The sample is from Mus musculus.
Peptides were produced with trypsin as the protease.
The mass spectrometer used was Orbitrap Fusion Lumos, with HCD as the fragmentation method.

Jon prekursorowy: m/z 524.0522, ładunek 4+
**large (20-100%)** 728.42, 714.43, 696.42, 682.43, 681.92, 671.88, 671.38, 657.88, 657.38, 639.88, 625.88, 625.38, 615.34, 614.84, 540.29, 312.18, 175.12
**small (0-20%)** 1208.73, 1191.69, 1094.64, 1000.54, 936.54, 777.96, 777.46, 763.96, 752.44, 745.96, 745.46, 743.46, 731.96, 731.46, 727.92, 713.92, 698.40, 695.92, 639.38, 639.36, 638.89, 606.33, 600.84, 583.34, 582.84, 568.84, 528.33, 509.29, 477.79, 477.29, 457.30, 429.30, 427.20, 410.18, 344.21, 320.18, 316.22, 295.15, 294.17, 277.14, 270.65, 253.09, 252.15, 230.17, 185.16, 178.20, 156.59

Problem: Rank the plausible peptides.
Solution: {"(tmt)-NIASM(ox)VRPGGLLVIDHR": "very strong"}

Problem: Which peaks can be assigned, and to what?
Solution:
- y2^2, 156.59
- y1, 175.12
- intact tag, 230.17
- int(DH), 253.09
- y4^2, 270.65
- y2-H2O, 294.17
- y2-NH3, 295.15
- y2, 312.18
- a1, 316.22
- y5^2, 320.18
- b1, 344.21
- y3-NH3, 410.18
- y3, 427.20
- a2, 429.30
- b2, 457.30
- b7^2, 509.29
- b3, 528.33
- y4, 540.29
- b10-NH3^2, 606.33
- b10^2, 614.84
- b10^2 iso1, 615.34
- y5, 639.36
- y12-NH3^2, 657.88
- b11^2, 671.38
- b11^2 iso1, 671.88
- precursor^3, 698.40
- b12^2, 727.92
- y6, 752.44
- b13^2, 777.46
- b7-NH3, 1000.54

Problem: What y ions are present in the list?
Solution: y1, y2, y3, y4, y5 and y6.

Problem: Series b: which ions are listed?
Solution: b1, b2, b3, b7, b10, b11, b12 and b13.

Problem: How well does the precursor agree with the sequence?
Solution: We calculate m/z 524.0517, so the error is +0.9 ppm.